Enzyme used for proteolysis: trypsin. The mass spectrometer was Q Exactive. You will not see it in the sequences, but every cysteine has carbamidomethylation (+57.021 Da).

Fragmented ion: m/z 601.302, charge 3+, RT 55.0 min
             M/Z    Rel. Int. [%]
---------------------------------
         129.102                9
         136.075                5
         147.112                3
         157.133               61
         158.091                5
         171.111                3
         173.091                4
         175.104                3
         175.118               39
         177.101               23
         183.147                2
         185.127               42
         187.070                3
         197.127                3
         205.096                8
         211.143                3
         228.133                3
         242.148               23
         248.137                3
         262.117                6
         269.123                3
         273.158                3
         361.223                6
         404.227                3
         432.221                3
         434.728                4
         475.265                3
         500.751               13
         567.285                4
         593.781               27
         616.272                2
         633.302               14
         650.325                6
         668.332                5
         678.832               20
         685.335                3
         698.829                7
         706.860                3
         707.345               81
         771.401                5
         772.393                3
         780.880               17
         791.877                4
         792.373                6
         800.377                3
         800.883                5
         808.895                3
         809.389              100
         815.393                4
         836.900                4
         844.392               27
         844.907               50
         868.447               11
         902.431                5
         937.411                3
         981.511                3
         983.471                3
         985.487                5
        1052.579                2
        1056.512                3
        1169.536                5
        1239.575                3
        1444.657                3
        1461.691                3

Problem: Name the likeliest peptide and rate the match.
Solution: LAGFGGLGQ[+0.9840]RPNPMTER
Reliability: 98%

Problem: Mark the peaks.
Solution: y15++ at 809.389; y13++ at 707.345; a2 at 157.133; y16++ at 844.907; b2 at 185.127; y1 at 175.118; y10++ at 593.781; y7 at 844.392; int. GF-CO at 177.101; b3 at 242.148; y12++ at 678.832; y14++ at 780.880; y5 at 633.302; y8++ at 500.751; int. GF at 205.096; y13-NH3++ at 698.829; y11++ at 650.325; int. GFG at 262.117; y15-NH3++ at 800.883; y10-NH3 at 1169.536; y1-NH3 at 158.091; int. GQ[+0.9840] at 187.070; y8-NH3 at 983.471; int. GL at 171.111; int. GGL at 228.133; y15-H2O++ at 800.377; y5-NH3 at 616.272

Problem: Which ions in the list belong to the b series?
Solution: b2 and b3.